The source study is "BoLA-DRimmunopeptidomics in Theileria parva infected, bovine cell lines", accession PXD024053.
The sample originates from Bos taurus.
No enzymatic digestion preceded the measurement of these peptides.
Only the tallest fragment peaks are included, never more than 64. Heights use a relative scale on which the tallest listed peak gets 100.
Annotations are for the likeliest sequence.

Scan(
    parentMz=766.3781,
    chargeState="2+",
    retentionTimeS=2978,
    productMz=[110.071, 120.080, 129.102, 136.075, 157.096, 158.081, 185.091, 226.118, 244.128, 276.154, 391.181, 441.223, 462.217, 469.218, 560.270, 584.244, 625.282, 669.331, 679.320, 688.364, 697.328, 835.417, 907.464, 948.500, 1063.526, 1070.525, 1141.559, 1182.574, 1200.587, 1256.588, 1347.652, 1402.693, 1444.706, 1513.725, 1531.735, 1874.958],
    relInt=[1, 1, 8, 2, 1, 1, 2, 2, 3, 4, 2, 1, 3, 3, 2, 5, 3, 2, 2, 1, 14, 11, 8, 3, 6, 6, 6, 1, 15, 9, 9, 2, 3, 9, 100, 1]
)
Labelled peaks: {"y_2 +KE": 276.15, "y_3 +D": 391.18, "y_4 +A": 462.22, "y_5 +Y": 625.28, "y_7 +PI": 835.42, "y_8 +I": 948.50, "y_9 +D": 1063.53, "y_10 +H": 1200.59, "y_11 +F": 1347.65, "y_12 +P": 1444.71, "b_2 +SP": 185.09, "b_4 +FH": 469.22, "b_5 +D": 584.24, "b_6 +I": 697.33, "b_8 +PI": 907.46, "b_9 +Y": 1070.53, "b_10 +A": 1141.56, "b_11 +D": 1256.59, "y_10-H2O": 1182.57, "b_6-H2O": 679.32, "a_2": 157.10, "a_4": 441.22, "a_6": 669.33, "p": 1531.74, "internal DK": 244.13, "internal PIYAD": 560.27, "internal PIYADK": 688.36, "H immonium": 110.07, "F immonium": 120.08, "Y immonium": 136.08}
Putative peptide: SPFHDIPIYADKE
ID confidence: 0.99
Modifications: none | Calculated mass: 1530.7355 Da | Precursor error: +4.0 ppm | Explained intensity: 91% | Species: Bos taurus | Order taken from the database: P7-I8, K12-E13